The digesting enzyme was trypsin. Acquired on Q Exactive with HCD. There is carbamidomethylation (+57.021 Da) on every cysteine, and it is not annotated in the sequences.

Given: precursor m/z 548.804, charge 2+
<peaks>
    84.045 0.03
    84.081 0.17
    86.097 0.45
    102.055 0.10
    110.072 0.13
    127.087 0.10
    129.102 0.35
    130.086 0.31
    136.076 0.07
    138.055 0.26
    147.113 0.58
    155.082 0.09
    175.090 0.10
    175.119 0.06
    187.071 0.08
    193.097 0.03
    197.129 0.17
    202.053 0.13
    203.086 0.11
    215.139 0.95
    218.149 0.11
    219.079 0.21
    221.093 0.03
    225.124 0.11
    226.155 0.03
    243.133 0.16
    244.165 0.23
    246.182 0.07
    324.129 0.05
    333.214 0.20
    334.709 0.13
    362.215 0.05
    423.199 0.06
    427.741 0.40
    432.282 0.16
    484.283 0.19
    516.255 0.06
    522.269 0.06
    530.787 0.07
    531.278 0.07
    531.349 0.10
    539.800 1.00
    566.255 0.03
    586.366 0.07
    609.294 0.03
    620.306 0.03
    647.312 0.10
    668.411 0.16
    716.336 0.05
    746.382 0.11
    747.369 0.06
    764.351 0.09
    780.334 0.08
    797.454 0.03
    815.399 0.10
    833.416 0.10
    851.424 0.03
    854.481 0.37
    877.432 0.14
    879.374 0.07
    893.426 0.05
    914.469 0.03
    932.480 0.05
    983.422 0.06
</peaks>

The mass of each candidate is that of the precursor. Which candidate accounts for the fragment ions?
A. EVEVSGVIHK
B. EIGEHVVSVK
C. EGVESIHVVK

Final answer: B, EIGEHVVSVK. Compare the matched b and y ions: 2 for A, 14 for B and 5 for C.

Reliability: 0.99
Annotated peaks: 147.113 (y1); 246.182 (y2); 333.214 (y3); 432.282 (y4); 531.349 (y5); 668.411 (y6); 334.709 (y6^2); 797.454 (y7); 854.481 (y8); 427.741 (y8^2); 484.283 (y9^2); 243.133 (b2); 566.255 (b5); 851.424 (b8); 129.102 (y1-H2O); 130.086 (y1-NH3); 225.124 (b2-H2O); 647.312 (b6-H2O); 746.382 (b7-H2O); 833.416 (b8-H2O); 932.480 (b9-H2O); 102.055 (a1); 215.139 (a2); 539.800 (p-H2O^2); 187.071 (int GE); 324.129 (int GEH); 423.199 (int GEHV); 84.045 (immonium E-H2O); 84.081 (immonium K-NH3); 86.097 (immonium L/I); 110.072 (immonium H)